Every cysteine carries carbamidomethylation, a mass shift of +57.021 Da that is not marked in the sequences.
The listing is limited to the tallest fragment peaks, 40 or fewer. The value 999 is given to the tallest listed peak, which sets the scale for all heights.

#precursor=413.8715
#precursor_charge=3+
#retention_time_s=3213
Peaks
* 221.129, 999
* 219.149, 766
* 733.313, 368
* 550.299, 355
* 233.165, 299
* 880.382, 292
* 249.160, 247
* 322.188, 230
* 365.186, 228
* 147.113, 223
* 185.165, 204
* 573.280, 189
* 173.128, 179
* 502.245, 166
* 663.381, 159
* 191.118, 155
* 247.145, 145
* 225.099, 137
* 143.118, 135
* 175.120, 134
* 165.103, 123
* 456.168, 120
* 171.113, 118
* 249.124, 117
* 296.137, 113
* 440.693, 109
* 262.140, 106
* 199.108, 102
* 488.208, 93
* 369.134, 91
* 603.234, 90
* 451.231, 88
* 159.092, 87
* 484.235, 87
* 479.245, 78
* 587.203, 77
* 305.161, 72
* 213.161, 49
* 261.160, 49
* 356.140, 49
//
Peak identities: 219.149 is a2+, 733.313 is y6+, 880.382 is y7+, 365.186 is y3+, 147.113 is y1+, 573.280 is y5+, 502.245 is y4+, 247.145 is b2+, 456.168 is int(CAHS), 296.137 is int(AHS), 440.693 is y7++, 369.134 is int(CAH), 484.235 is y4-H2O+, 356.140 is int(HSM)
Rank 1: FVIFCAHSMK
Confidence: firm
PTMs: only the fixed ones
Explained intensity: 40%
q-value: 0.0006
Neutral mass: 1238.593 Da
Residues whose order the peaks leave open: F1-V2, S8-M9

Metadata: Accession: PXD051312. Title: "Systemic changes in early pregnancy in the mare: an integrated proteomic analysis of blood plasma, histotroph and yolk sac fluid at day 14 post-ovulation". Biological source: Equus caballus. Digestion protease: trypsin. The method of fragmentation was HCD.